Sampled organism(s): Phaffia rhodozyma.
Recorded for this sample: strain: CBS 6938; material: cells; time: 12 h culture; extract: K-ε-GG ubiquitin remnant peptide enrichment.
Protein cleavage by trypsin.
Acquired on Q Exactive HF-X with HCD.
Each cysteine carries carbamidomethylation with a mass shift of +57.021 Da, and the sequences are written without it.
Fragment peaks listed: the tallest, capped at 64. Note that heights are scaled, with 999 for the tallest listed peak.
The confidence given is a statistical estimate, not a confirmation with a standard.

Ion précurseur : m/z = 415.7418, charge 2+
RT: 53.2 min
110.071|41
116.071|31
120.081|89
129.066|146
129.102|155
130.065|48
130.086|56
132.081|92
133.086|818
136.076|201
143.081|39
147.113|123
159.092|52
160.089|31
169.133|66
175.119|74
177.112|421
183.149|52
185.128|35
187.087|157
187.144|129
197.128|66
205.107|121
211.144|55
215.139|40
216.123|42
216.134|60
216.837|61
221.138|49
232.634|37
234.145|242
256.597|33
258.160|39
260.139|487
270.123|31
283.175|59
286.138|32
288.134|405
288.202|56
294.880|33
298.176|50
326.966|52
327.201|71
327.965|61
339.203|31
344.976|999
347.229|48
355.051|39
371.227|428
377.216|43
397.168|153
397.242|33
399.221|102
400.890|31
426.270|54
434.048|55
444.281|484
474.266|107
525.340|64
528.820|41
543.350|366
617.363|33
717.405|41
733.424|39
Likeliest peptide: TWVPLSK
Estimated probability: 99%
Elemental formula: C40H63N9O10
Mass error: -0.9 ppm
Matched intensity: 33%
Bonds covered: 5 of 6
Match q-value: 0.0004
Source protein: Uncharacterized protein (A0A0F7SL62)
Protein positions: 768-774
Precursor neutral mass: 829.469 Da
Residues the ladder does not order: T1-W2
Fragment ions:
129.102 y1-H2O
130.086 y1-NH3
147.113 y1
159.092 imm(W)
216.134 y2-H2O
234.145 y2
260.139 a2
270.123 b2-H2O
288.134 b2
298.176 int PLS
347.229 y3
397.242 int VPLS
426.270 y4-H2O
444.281 y4
525.340 y5-H2O
543.350 y5